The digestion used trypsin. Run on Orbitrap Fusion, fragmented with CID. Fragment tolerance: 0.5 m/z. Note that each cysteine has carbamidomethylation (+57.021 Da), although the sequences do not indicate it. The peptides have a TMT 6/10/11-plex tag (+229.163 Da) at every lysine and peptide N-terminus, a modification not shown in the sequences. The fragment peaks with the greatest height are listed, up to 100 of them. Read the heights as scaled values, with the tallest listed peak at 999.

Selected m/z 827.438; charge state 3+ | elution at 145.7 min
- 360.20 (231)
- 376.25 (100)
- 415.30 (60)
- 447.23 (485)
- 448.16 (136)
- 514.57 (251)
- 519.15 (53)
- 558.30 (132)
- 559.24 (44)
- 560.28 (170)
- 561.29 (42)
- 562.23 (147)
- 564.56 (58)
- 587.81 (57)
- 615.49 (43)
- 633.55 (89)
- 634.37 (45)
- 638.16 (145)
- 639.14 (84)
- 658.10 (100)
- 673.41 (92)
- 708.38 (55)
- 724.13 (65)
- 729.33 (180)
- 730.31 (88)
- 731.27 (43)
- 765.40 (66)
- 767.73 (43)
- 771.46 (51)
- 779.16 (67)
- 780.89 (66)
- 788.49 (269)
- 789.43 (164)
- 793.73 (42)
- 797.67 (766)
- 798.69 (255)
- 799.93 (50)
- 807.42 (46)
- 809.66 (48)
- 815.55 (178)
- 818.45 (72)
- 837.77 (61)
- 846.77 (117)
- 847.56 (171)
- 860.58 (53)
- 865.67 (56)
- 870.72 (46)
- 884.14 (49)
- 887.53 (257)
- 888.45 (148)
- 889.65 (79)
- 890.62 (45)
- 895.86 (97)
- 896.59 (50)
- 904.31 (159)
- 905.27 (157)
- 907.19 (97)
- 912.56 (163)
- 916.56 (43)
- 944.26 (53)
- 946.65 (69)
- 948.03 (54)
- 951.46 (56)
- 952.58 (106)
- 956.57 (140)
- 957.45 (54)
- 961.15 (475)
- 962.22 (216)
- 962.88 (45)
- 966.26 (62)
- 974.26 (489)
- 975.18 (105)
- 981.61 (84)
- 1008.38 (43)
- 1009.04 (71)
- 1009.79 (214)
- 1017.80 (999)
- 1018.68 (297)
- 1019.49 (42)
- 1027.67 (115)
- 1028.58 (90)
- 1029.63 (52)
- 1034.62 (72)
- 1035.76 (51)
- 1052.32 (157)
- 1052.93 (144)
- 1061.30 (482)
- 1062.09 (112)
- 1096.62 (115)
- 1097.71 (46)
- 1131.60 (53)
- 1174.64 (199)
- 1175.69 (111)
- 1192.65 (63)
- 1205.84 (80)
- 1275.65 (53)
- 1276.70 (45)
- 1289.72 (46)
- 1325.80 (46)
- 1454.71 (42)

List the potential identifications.
EIQEVQAFTGNFVDLISGQR, 0.99

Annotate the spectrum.
360.20 (y3), 447.23 (y4), 448.16 (y4 M+1), 560.28 (y5), 561.29 (y5 M+1), 658.10 (b10-H2O(2+)), 673.41 (y6), 729.33 (b4), 730.31 (b4 M+1), 788.49 (y7), 789.43 (y7 M+1), 797.67 (b12(2+)), 887.53 (y8), 888.45 (y8 M+1), 904.31 (b14(2+)), 956.57 (b6), 957.45 (b6 M+1), 961.15 (b15(2+)), 1017.80 (b16(2+)), 1027.67 (b7), 1028.58 (b7 M+1), 1034.62 (y9), 1035.76 (y9 M+1), 1061.30 (b17(2+)), 1131.60 (y10-NH3), 1174.64 (b8), 1175.69 (b8 M+1), 1275.65 (b9), 1276.70 (b9 M+1)

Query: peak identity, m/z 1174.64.
m/z 1174.64 corresponds to b8, i.e. the first 8 residues (EIQEVQAF), charge 1+.

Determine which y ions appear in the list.
y3, y4, y5, y6, y7, y8 and y9.

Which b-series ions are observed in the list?
b4, b6, b7, b8, b9, b12, b14, b15, b16 and b17.

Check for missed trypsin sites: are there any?
Zero missed sites.